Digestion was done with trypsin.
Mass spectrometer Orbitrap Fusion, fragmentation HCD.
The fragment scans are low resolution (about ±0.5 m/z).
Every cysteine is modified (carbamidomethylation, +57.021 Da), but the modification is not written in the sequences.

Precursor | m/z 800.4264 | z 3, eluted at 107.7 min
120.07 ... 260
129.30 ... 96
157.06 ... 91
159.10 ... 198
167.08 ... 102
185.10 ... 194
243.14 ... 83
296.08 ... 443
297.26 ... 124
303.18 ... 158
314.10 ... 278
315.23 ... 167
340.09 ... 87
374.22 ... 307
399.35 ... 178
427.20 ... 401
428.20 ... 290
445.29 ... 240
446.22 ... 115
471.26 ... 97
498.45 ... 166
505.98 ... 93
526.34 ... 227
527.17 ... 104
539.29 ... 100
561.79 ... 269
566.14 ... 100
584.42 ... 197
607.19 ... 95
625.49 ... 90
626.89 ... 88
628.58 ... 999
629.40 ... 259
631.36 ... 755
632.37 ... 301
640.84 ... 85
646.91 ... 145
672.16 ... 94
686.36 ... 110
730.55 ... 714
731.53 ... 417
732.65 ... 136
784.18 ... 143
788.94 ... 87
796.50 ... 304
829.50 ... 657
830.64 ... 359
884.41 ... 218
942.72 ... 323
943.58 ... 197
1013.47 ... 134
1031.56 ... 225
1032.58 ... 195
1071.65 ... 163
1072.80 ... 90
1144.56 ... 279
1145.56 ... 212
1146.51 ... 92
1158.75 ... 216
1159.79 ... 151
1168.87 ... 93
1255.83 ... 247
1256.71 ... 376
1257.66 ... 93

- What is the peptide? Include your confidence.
  ADGVQLADGGFIPSELVVWAAGVK
Assignment confidence: very strong

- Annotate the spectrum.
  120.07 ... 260 immonium F
129.30 ... 96 ?
157.06 ... 91 ?
159.10 ... 198 immonium W
167.08 ... 102 ?
185.10 ... 194 ?
243.14 ... 83 ?
296.08 ... 443 ?
297.26 ... 124 ?
303.18 ... 158 y3
314.10 ... 278 ?
315.23 ... 167 ?
340.09 ... 87 ?
374.22 ... 307 y4
399.35 ... 178 ?
427.20 ... 401 y5-H2O
428.20 ... 290 ?
445.29 ... 240 y5
446.22 ... 115 ?
471.26 ... 97 b5
498.45 ... 166 ?
505.98 ... 93 ?
526.34 ... 227 ?
527.17 ... 104 ?
539.29 ... 100 ?
561.79 ... 269 ?
566.14 ... 100 ?
584.42 ... 197 b6
607.19 ... 95 ?
625.49 ... 90 ?
626.89 ... 88 ?
628.58 ... 999 y12++
629.40 ... 259 ?
631.36 ... 755 y6
632.37 ... 301 y6 13C
640.84 ... 85 ?
646.91 ... 145 ?
672.16 ... 94 ?
686.36 ... 110 ?
730.55 ... 714 y7
731.53 ... 417 y7 13C
732.65 ... 136 ?
784.18 ... 143 ?
788.94 ... 87 ?
796.50 ... 304 ?
829.50 ... 657 y8
830.64 ... 359 y8 13C
884.41 ... 218 b10
942.72 ... 323 y9
943.58 ... 197 y9 13C
1013.47 ... 134 b11-H2O or b20++
1031.56 ... 225 b11
1032.58 ... 195 ?
1071.65 ... 163 y10
1072.80 ... 90 y10 13C
1144.56 ... 279 b12
1145.56 ... 212 b12 13C
1146.51 ... 92 ?
1158.75 ... 216 y11
1159.79 ... 151 y11 13C
1168.87 ... 93 ?
1255.83 ... 247 y12
1256.71 ... 376 ?
1257.66 ... 93 ?